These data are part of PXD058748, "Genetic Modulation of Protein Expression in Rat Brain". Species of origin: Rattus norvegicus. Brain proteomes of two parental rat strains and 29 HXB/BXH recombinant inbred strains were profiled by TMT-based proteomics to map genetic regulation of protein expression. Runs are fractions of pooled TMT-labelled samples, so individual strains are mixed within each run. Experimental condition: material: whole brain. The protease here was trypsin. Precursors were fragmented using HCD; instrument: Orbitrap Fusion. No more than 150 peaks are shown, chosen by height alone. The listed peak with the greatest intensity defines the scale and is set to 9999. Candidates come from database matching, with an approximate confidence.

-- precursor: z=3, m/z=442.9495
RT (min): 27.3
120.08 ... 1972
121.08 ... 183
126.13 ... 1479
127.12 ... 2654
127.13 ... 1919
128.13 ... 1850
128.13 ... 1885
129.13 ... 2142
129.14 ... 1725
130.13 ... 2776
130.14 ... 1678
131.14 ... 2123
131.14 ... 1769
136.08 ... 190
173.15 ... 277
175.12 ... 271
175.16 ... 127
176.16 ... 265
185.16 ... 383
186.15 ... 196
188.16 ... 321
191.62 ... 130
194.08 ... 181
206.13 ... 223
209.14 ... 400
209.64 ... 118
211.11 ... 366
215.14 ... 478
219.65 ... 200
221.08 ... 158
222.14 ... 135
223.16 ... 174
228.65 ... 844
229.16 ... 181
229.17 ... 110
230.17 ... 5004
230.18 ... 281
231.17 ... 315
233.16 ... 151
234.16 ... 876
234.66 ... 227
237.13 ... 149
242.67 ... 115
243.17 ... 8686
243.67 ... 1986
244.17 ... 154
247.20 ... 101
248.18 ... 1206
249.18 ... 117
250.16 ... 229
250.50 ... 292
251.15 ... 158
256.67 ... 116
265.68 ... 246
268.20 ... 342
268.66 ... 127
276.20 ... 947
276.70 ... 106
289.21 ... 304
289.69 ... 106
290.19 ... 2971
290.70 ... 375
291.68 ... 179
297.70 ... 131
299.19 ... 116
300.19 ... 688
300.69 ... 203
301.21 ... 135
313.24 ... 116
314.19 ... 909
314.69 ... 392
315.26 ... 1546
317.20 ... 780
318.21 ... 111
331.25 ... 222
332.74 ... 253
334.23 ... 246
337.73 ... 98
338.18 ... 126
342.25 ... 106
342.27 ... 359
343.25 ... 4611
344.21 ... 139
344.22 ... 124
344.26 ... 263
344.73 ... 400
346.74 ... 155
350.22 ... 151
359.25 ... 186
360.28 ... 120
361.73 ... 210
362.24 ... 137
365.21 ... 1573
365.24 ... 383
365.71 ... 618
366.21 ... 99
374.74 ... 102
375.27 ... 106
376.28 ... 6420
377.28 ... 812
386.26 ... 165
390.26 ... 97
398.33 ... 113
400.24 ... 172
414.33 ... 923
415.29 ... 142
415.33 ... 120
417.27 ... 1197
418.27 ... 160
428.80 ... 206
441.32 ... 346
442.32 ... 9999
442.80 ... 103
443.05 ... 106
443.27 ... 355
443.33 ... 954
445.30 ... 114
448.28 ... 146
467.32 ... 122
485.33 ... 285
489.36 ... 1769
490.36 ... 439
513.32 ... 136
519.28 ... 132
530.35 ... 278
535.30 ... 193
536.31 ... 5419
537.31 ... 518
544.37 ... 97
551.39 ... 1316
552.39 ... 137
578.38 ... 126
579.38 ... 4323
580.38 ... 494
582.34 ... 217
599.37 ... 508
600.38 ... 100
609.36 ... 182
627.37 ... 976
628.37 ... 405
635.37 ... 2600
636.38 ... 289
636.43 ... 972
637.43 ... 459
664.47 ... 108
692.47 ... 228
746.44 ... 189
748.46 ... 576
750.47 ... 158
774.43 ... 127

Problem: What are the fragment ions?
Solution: 376.28 -> y1; 536.31 -> y2; 268.66 -> y2++; 635.37 -> y3; 748.46 -> y4; 343.25 -> b1; 579.38 -> b3; 290.19 -> b3++; 692.47 -> b4; 346.74 -> b4++; 359.25 -> y1-NH3; 519.28 -> y2-NH3; 337.73 -> b4-H2O++; 315.26 -> a1; 414.33 -> a2; 551.39 -> a3; 664.47 -> a4; 223.16 -> internal HL-CO; 237.13 -> internal VH; 251.15 -> internal HL; 350.22 -> internal VHL; 230.17 -> tag ion; 126.13 -> tag reporter; 127.12 -> tag reporter; 127.13 -> tag reporter; 128.13 -> tag reporter; 128.13 -> tag reporter; 129.13 -> tag reporter; 129.14 -> tag reporter; 130.13 -> tag reporter; 130.14 -> tag reporter; 131.14 -> tag reporter; 131.14 -> tag reporter; 231.17 -> tag ion 13C; 290.70 -> b3++ 13C; 344.26 -> b1 13C; 377.28 -> y1 13C; 415.33 -> a2 13C; 537.31 -> y2 13C; 552.39 -> a3 13C; 580.38 -> b3 13C; 636.38 -> y3 13C

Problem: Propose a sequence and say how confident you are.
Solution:
1. (+229.16)-IVHLVC(+57.02)K(+229.16) (probable, 95%)

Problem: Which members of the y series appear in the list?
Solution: y1, y2, y3 and y4.